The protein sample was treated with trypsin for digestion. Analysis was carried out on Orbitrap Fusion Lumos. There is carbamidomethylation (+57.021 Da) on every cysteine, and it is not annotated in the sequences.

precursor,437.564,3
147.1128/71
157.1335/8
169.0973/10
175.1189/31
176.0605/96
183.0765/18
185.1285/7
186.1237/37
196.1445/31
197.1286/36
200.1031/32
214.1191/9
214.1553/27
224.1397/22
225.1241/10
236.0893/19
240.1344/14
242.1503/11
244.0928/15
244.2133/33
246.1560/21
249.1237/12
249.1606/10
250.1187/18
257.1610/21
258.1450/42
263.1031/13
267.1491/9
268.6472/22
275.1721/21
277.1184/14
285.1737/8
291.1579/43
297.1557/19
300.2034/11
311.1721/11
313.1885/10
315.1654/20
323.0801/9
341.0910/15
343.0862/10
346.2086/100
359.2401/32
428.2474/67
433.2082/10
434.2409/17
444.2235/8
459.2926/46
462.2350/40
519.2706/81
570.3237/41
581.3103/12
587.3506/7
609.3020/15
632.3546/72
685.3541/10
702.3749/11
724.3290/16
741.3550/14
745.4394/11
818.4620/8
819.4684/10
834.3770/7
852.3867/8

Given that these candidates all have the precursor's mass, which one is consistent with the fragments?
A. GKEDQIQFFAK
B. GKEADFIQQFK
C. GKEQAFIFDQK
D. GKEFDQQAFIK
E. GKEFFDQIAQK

E - GKEFFDQIAQK. Ion types: b and y; matched: 3 for A, 3 for B, 4 for C, 4 for D and 12 for E.

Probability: 99%
Annotation: 147.11 y1, 275.17 y2, 346.21 y3, 459.29 y4, 587.35 y5, 702.37 y6, 186.12 b2, 315.17 b3, 462.24 b4, 609.30 b5, 724.33 b6, 852.39 b7, 257.16 y2-H2O, 258.15 y2-NH3, 570.32 y5-NH3, 685.35 y6-NH3, 169.10 b2-NH3, 297.16 b3-H2O, 444.22 b4-H2O, 834.38 b7-H2O, 434.24 a4, 581.31 a5, 313.19 internal QIA